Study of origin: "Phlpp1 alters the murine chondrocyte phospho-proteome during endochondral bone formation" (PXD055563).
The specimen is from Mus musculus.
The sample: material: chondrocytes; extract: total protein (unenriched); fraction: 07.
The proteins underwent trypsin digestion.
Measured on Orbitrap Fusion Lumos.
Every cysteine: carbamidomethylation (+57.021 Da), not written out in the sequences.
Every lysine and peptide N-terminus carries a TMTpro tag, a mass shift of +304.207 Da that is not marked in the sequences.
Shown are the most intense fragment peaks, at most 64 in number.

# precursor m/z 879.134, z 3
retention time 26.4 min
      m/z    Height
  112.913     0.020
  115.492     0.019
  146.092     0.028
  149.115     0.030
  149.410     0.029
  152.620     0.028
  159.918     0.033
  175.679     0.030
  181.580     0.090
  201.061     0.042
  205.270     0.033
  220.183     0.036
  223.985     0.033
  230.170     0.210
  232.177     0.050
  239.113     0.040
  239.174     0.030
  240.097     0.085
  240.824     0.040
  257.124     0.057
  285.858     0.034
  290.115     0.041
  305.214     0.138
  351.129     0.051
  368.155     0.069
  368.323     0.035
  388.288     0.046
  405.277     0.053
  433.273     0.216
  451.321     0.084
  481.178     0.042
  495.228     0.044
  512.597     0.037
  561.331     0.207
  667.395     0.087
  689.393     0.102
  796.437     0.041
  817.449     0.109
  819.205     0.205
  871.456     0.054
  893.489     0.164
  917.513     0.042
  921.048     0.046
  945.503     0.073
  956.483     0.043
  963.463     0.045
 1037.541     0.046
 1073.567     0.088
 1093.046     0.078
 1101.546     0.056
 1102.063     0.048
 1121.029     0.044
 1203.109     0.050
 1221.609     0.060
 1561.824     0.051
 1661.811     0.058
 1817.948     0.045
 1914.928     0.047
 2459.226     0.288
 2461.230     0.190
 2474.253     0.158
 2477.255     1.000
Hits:
1) QQQQQQQQQQRQPSMK, probability 99%
Calculated monoisotopic mass: 2634.3906 Da | Explained intensity: 24% | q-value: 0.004 | Source protein: Trinucleotide repeat-containing gene 6B protein (Tnrc6b, Q8BKI2) | Residues: 1296-1311 | Species: Mus musculus | Measured neutral mass: 2634.380 Da | Peptide ends: one end was not made by the enzyme
What each peak is: y1 at 451.321; y15++ at 1102.063; b1 at 433.273; b2 at 561.331; b3 at 689.393; b4 at 817.449; b5 at 945.503; b6 at 1073.567; b11++ at 871.456; b15++ at 1093.046; a1 at 405.277; a5 at 917.513; intact tag at 305.214